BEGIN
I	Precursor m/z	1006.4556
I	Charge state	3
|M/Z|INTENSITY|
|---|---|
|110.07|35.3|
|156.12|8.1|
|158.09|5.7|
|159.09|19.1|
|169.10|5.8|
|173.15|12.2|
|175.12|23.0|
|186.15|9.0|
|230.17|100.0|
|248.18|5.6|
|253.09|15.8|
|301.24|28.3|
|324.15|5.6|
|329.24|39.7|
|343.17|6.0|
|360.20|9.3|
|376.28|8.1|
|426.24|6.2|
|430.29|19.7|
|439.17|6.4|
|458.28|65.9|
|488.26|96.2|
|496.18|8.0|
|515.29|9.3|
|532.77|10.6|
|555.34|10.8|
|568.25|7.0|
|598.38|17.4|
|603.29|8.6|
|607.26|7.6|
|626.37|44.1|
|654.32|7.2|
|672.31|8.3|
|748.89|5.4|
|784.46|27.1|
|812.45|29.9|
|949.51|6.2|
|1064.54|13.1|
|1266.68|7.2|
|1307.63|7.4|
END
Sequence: [TMT6plex]-VEPAWHDQDETSS[Phospho]VK[TMT6plex]S[Phospho]DGAGGAR, probability 35% or [TMT6plex]-VEPAWHDQDETS[Phospho]SVK[TMT6plex]S[Phospho]DGAGGAR, probability 35% or [TMT6plex]-VEPAWHDQDET[Phospho]SSVK[TMT6plex]S[Phospho]DGAGGAR, probability 20%
Same sequence; the site is what is uncertain.
Protein match: La-related protein 1 (Larp1, Q6ZQ58); Position in protein: 287-309; Protein's organism: Mus musculus; Precursor neutral mass: 3016.345 Da
Fragment assignments (first sequence): 110.07 = immonium H; 158.09 = y_1-NH3; 159.09 = immonium W; 169.10 = internal-PA; 175.12 = y_1; 230.17 = tag ion; 253.09 = internal-HD; 301.24 = a_1; 324.15 = internal-WH; 329.24 = b_1; 343.17 = y_4-NH3; 360.20 = y_4; 430.29 = a_2; 439.17 = internal-WHD; 458.28 = b_2; 488.26 = y_6; 496.18 = internal-HDQD; 515.29 = y_9-H3PO4 2+; 532.77 = b_7 2+; 555.34 = b_3; 598.38 = a_4; 603.29 = y_7; 607.26 = internal-PAWHD; 626.37 = b_4; 654.32 = b_9 2+; 672.31 = y_8-H3PO4; 784.46 = a_5; 812.45 = b_5; 949.51 = b_6; 1064.54 = b_7; 1307.63 = b_9

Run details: The sample material stems from Mus musculus. Recorded for this sample: strain: C57BL/6J; material: pancreatic islets.